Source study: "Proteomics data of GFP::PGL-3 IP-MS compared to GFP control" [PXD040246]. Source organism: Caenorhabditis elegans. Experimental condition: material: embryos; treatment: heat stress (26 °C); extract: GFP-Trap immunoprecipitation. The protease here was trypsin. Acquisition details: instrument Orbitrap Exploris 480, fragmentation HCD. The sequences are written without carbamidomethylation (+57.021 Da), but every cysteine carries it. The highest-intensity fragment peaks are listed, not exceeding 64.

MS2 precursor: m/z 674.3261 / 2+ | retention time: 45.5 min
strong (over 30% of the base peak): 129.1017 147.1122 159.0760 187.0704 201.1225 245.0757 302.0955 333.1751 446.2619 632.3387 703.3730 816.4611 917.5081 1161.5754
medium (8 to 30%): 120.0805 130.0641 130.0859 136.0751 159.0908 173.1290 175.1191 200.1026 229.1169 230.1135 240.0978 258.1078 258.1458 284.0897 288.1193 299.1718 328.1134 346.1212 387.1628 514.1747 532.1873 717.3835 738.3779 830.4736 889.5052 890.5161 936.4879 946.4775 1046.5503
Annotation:
147.1122 → y(1)
333.1751 → y(3)
446.2619 → y(4)
632.3387 → y(5)
703.3730 → y(6)
816.4611 → y(7)
917.5081 → y(8)
1046.5503 → y(9)
1161.5754 → y(10)
187.0704 → b(2)
302.0955 → b(3)
532.1873 → b(5)
129.1017 → y(1)-H2O
130.0859 → y(1)-NH3
258.1458 → y(2)-H2O
284.0897 → b(3)-H2O
514.1747 → b(5)-H2O
159.0760 → a(2)
245.0757 → int DE
328.1134 → int DET-H2O
346.1212 → int DET
159.0908 → imm(W)
Interpretation: DADETLAWIGEK - high
Modified residues: none
Calculated monoisotopic mass: 1346.6354 Da
Source protein: Spectrin alpha chain (spc-1, Q21408)
Taxon: Caenorhabditis elegans
Observed mass: 1346.638 Da